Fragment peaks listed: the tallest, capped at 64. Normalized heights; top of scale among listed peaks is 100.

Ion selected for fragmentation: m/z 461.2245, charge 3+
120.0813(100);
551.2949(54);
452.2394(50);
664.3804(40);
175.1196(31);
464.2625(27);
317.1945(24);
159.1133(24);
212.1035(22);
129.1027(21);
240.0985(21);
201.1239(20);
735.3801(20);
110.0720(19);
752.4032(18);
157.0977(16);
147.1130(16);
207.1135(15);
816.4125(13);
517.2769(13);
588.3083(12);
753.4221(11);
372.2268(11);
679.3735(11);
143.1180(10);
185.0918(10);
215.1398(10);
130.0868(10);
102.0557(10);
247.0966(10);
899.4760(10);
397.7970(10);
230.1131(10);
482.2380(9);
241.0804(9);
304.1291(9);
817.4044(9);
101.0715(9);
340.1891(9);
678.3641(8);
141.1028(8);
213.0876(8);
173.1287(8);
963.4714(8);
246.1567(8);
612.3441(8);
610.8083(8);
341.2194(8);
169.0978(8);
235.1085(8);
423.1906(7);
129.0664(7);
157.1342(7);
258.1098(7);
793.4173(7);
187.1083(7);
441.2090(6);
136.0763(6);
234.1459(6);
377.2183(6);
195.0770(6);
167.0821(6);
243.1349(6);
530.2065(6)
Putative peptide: PSSFFGM[Oxidation]DRPPK
Chance of being right: 80%
Marked peaks:
120.0813  imm. F
129.1027  y1-H2O
752.4032  y7-CH4SO
157.0977  a2
147.1130  y1
816.4125  y7
185.0918  b2
130.0868  y1-NH3
899.4760  y8-CH4SO
482.2380  y8++
963.4714  y8
612.3441  y5
341.2194  y3
167.0821  b2-H2O

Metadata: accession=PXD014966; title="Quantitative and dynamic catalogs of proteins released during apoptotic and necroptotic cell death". Organism(s): Homo sapiens. Experimental condition: time: 3 h; method: label-free. Protein digestion was performed with trypsin. Peptides were fragmented with HCD.